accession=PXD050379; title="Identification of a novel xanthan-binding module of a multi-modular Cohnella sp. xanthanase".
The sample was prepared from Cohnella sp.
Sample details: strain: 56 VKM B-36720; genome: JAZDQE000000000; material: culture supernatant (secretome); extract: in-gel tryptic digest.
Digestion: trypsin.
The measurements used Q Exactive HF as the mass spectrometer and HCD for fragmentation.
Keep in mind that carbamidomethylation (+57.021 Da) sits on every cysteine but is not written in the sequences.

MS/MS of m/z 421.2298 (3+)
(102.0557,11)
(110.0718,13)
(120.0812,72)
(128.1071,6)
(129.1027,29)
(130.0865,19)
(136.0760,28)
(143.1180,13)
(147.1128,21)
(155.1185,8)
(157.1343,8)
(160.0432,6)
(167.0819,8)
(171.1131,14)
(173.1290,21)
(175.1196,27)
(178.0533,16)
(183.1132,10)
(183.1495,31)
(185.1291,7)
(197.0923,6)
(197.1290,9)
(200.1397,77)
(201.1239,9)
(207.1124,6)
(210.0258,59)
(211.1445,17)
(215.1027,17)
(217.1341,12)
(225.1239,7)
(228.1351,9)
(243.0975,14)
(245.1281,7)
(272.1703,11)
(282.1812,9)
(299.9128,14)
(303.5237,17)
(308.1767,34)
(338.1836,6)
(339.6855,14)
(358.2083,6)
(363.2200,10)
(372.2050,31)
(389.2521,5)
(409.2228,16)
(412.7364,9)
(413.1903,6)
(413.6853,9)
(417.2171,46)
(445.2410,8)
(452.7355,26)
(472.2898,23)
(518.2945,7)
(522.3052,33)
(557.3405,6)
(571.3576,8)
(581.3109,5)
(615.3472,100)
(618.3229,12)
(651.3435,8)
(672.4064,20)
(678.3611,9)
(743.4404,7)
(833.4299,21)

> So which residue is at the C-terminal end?
Lysine, symbol K.

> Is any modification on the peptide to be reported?
Nope.

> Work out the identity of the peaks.
147.1128 y1 +K | 445.2410 y4 +SPN | 833.4299 y8 | 417.2171 y8²⁺ | 372.2050 y11³⁺ +PIA | 245.1281 b2 +FP | 358.2083 b3 +I | 409.2228 b8²⁺ | 452.7355 b9²⁺ +S | 129.1027 y1-H2O | 130.0865 y1-NH3 | 217.1341 a2 | 282.1812 PIA internal | 110.0718 imm(H) | 120.0812 imm(F)

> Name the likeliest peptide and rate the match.
FPIAPGPHSPNK
Reliability: 0.99